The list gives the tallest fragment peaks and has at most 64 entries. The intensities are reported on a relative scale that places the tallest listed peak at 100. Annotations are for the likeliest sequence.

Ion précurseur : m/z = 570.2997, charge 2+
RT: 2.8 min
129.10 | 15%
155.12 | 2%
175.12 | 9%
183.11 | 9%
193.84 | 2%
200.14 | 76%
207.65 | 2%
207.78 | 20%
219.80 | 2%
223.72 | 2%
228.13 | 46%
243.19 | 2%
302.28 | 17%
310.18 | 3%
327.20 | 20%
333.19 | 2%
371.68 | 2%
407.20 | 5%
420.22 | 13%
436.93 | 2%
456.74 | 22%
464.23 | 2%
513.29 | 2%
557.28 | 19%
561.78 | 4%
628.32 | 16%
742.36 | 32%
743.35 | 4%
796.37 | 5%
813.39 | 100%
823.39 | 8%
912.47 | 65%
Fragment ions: 175.12 [y1], 200.14 [a2], 228.13 [b2], 310.18 [b3-NH3], 327.20 [b3], 333.19 [y3], 371.68 [y7++], 407.20 [y8++], 420.22 [y4], 456.74 [y9++], 557.28 [y5], 628.32 [y6], 742.36 [y7], 796.37 [y8-NH3], 813.39 [y8], 912.47 [y9]
Putative peptide: NLVANAHSSAR
Match confidence: 0.99
PTMs: none
Chemical formula: C46H78N18O16
Precursor mass error: +0.5 ppm
Protein's organism: Homo sapiens
Observed mass: 1138.585 Da

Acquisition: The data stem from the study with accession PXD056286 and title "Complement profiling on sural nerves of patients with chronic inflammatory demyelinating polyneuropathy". Taxonomy: Homo sapiens. Protease for the digest: trypsin. The mass spectrometer used was Q Exactive HF, with HCD as the fragmentation method.